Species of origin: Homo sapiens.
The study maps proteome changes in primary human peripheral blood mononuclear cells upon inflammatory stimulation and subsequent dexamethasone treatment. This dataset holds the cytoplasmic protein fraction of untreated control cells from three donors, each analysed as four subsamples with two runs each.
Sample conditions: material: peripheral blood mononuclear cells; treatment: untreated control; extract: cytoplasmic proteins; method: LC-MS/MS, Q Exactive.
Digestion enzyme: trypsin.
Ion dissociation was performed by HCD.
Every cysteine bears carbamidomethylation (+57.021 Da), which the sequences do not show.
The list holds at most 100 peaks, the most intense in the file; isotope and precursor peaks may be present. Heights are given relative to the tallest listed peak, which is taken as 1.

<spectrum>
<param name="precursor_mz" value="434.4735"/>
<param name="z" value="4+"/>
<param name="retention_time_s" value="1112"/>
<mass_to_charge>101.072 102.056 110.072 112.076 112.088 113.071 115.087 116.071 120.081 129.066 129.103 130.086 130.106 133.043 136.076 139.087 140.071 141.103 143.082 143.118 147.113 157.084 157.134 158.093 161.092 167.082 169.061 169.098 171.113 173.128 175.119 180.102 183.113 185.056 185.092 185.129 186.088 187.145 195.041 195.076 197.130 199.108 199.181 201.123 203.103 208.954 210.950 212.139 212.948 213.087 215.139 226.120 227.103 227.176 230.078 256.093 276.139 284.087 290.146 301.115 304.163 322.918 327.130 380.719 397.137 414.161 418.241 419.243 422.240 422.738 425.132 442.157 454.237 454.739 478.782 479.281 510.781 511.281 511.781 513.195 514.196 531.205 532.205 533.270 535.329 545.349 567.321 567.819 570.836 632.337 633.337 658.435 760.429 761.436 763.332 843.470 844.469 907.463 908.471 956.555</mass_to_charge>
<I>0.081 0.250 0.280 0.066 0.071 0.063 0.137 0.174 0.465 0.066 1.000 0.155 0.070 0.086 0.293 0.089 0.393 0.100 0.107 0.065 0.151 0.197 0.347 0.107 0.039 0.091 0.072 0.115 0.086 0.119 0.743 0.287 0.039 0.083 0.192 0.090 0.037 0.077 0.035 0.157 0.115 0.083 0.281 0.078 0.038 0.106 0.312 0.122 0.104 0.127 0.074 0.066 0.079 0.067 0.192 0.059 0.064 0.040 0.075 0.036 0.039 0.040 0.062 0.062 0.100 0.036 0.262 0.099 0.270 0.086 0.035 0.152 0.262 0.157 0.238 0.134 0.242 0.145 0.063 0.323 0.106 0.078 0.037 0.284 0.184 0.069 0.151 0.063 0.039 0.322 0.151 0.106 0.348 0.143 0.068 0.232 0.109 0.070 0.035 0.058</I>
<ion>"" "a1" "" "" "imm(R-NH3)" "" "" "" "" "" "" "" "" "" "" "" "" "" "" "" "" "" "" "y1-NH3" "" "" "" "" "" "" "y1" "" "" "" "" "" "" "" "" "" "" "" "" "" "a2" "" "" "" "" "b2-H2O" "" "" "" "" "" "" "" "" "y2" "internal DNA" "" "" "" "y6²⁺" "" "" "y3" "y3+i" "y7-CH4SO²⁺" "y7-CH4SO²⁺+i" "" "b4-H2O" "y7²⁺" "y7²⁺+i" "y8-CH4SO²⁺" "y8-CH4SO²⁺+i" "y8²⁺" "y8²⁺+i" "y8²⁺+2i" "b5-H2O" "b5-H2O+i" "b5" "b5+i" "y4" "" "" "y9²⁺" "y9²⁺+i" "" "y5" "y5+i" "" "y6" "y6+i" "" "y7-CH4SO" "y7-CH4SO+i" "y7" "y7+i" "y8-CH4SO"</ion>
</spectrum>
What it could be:
#1 ETDNAAIIM(+15.99)KVDKDR: 99%
Elemental formula: C71H123N21O27S | Error: +1.8 ppm | Bonds covered: 10 of 14 | Source protein: Glia maturation factor gamma (GMFG, O60234) | Residues: 26-40 | Taxon: Homo sapiens | Residues the ladder does not order: E1-A5